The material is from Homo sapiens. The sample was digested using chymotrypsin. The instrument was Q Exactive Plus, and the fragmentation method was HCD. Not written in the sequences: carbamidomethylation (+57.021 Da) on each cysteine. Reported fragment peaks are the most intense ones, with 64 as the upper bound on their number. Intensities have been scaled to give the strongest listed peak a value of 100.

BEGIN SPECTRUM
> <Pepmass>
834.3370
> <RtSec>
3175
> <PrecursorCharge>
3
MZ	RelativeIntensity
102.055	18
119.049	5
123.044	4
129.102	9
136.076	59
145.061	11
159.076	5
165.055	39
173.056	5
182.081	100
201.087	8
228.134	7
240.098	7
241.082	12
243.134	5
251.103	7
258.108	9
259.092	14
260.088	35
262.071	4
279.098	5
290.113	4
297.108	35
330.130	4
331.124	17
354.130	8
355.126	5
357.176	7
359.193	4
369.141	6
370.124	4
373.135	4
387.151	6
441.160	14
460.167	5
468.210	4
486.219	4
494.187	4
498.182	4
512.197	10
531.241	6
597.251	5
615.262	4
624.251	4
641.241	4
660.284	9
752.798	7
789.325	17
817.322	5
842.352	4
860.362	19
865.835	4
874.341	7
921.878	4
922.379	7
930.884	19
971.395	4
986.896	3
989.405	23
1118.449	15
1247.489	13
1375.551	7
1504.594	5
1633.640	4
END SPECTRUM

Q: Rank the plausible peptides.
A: KTEGDEEAEEEQEENLEASGDY
Est. probability: 99%

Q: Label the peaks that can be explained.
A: {"182.081": "y1 +Y", "297.108": "y2 +D", "354.130": "y3 +G", "441.160": "y4 +S", "512.197": "y5 +A", "641.241": "y6 +E", "359.193": "b3 +KTE", "531.241": "b5 +GD", "660.284": "b6 +E", "789.325": "b7 +E", "860.362": "b8 +A", "989.405": "b9 +E", "1118.449": "b10 +E", "1247.489": "b11 +E", "624.251": "b11^2+", "1375.551": "b12 +Q", "1504.594": "b13 +E", "752.798": "b13^2+", "1633.640": "b14 +E", "817.322": "b14^2+", "874.341": "b15^2+ +N", "930.884": "b16^2+ +L", "279.098": "y2-H2O", "494.187": "y5-H2O", "842.352": "b8-H2O", "971.395": "b9-H2O", "865.835": "b15-NH3^2+", "921.878": "b16-H2O^2+", "922.379": "b16-NH3^2+", "986.896": "b17-NH3^2+", "145.061": "int. SG", "159.076": "int. AS", "173.056": "int. GD", "201.087": "int. EA", "228.134": "int. NL", "240.098": "int. EQ-H2O", "241.082": "int. EE-H2O", "243.134": "int. LE", "258.108": "int. EQ", "259.092": "int. EE", "260.088": "int. SGD", "330.130": "int. EEA", "331.124": "int. ASGD", "355.126": "int. EEN-H2O", "357.176": "int. ENL", "369.141": "int. EEQ-H2O", "373.135": "int. EEN", "387.151": "int. EEQ", "486.219": "int. EENL", "102.055": "imm. E", "136.076": "imm. Y"}